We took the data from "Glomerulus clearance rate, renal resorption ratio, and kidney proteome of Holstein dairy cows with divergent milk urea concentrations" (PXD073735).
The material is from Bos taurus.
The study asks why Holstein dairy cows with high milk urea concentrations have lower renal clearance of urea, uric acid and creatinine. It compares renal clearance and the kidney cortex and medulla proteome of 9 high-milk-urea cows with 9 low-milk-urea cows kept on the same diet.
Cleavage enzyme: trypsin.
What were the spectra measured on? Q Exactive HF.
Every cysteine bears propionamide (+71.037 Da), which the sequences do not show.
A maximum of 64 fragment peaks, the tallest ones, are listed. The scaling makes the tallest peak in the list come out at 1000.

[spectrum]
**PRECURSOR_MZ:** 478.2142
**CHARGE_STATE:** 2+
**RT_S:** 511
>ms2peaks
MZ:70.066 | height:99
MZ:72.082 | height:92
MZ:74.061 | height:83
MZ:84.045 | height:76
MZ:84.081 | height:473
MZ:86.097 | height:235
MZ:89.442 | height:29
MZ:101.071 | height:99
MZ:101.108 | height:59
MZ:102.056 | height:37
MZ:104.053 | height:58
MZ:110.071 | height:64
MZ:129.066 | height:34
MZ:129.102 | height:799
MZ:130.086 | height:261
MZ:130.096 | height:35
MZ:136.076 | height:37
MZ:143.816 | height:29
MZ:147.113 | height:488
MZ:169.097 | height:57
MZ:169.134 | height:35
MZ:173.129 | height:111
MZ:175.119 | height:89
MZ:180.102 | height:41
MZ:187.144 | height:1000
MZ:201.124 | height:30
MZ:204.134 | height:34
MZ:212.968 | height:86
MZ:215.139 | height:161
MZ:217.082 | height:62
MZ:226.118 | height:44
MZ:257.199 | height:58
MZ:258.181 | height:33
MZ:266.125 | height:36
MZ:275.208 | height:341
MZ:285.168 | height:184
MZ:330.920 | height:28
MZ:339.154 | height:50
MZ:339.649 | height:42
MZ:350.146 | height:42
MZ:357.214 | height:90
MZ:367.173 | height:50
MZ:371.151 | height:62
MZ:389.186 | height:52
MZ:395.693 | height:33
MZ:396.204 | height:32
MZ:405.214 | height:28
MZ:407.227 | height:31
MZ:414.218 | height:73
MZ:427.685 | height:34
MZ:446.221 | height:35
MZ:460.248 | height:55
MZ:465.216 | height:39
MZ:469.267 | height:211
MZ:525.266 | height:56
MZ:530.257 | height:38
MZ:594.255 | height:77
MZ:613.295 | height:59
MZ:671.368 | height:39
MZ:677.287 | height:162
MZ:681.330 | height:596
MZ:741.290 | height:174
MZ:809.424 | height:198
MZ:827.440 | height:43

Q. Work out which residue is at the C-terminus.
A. The residue is lysine (K).

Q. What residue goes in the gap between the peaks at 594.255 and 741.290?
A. Gap of 147.035 observed, consistent with residue mass 147.035 for methionine (M) with oxidation.

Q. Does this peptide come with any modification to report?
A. Yes, list oxidation on M3 and oxidation on M5.

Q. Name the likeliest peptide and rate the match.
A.
- TLM(ox)EM(ox)NGK, 99%

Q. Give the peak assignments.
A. a1 74.061; Imm-E-H2O 84.045; Imm-K-NH3 84.081; Imm-L/I 86.097; Imm-K 101.108; Imm-E 102.056; Imm-M 104.053; y1-H2O 129.102; y1-NH3 130.086; y1 147.113; a2 187.144; y2 204.134; b2 215.139; y6++ 371.151; y4 465.216; y5-CH4SO 530.257; y5 594.255; y6-CH4SO 677.287; y6 741.290

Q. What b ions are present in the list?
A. b2.

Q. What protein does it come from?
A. Protein phosphatase 2 regulatory subunit B'alpha (PPP2R5A, A0AAA9T423), residues 466 to 473.